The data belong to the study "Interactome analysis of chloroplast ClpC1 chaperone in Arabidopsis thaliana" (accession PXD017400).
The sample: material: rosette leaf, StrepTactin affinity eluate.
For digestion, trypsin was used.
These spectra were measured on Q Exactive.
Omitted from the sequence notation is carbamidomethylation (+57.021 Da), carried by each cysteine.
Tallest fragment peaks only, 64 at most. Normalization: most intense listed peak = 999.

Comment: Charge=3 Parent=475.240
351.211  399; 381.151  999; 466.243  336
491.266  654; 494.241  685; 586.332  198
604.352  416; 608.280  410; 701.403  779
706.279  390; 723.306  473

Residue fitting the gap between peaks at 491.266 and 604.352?
The difference is 113.086, which corresponds to leucine or isoleucine (L/I), residue mass 113.084.

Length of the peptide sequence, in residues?
Length: 13 residues.

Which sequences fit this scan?
HGADLNDPLWSAK, probability 0.95

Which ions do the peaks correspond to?
491.266 y4
604.352 y5
701.403 y6
351.211 y6^2+
381.151 b4
494.241 b5
608.280 b6
723.306 b7
586.332 y5-H2O
706.279 b7-NH3
466.243 a5

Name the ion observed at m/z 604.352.
m/z 604.352 represents y5, namely the last 5 residues (LWSAK), charge 1+.

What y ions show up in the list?
y4, y5 and y6.